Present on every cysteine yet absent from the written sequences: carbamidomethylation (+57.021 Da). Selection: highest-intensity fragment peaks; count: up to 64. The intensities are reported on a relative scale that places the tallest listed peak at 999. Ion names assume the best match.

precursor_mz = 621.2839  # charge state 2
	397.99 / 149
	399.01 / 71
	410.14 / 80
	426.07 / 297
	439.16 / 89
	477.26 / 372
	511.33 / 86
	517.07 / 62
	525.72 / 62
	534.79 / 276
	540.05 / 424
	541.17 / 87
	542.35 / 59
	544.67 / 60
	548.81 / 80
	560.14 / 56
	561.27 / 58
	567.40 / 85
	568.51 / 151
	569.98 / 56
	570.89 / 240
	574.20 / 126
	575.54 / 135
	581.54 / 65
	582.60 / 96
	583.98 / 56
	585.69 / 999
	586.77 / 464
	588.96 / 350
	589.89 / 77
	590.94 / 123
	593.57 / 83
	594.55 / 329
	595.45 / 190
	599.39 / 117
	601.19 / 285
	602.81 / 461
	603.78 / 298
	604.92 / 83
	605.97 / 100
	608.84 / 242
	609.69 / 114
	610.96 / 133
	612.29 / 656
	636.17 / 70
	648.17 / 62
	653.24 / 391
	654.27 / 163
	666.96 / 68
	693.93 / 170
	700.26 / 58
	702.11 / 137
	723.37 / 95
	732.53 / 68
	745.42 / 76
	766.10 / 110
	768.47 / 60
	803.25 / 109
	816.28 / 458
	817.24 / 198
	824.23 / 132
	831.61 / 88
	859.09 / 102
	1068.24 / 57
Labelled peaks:
- y3 +TYR, 439.16
- y4 +T, 540.05
- y5 +L, 653.24
- y6 +Y, 816.28
- y7++ +H, 477.26
- y8 +D, 1068.24
- y8++, 534.79
- b3 +[Acetyl]-MDH, 426.07
- b4 +Y, 588.96
- b5 +L, 702.11
- b6 +T, 803.25
- y5-NH3, 636.17
- a3, 397.99
- prec-H2O++, 612.29
- y4 13C, 541.17
- b4 13C, 589.89
- y5 13C, 654.27
- y6 13C, 817.24
Peptide call: [Acetyl]-MDHYLTTYR (confident)
Elemental formula: C55H80N14O17S
Calculated monoisotopic mass: 1240.5547 Da
Mass error: -1.1 ppm
Backbone bonds with an ion: 6 of 8
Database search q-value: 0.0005
Measured neutral mass: 1240.553 Da
Order not fixed by the main ion series: T7-R9

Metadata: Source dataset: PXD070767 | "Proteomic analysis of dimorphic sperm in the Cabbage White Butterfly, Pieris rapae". Species sampled: Pieris rapae rapae. Sample conditions: health: wild-caught adult male. The proteins had been digested by trypsin. The instrument was Orbitrap Fusion Lumos, and the fragmentation method was CID. Fragment tolerance: 0.5 m/z.